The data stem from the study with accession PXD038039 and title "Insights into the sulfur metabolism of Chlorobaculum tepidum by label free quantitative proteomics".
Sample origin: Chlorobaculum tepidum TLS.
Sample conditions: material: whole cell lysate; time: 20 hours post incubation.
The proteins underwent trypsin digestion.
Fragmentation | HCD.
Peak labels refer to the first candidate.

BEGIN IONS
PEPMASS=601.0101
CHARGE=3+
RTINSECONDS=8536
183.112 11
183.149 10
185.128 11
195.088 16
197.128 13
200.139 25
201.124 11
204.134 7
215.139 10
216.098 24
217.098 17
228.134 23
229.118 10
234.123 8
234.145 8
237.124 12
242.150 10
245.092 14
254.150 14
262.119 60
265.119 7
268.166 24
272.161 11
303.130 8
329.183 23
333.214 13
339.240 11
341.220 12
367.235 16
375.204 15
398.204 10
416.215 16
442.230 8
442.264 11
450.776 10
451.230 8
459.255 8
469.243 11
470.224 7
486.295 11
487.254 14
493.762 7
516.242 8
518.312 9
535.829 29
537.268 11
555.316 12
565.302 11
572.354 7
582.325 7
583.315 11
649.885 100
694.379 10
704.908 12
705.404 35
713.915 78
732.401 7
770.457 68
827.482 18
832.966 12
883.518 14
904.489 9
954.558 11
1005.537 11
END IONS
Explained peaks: int(PV) (197.128), int(NI-CO) (200.139), int(VE-CO) (201.124), int(NI) (228.134), int(VE) (229.118), a2 (234.123), int(IQ) (242.150), b2-NH3 (245.092), b2 (262.119), int(VAP) (268.166), int(IQV) (341.220), int(VAPV) (367.235), b3 (375.204), y7-NH3++ (442.264), y7++ (450.776), y8++ (486.295), y9++ (535.829), y11++ (649.885), y12-H2O++ (704.908), y12-NH3++ (705.404), y12++ (713.915), y13++ (770.457), y14++ (827.482), y7-NH3 (883.518), y8-NH3 (954.558)
Interpretation: FNIQVEVAPVRIPYR
Posterior probability: 99%
Formula: C84H133N23O21
Calculated mass: 1800.0046 Da
Intensity explained: 60%
Backbone bonds with an ion: 7 of 14
Protein match: Elongation factor G (fusA-2, Q8KG26)
Protein positions: 467-481
Organism: Chlorobaculum tepidum
Measured neutral mass: 1800.008 Da
Residues the ladder does not order: V5-E6, P9-R15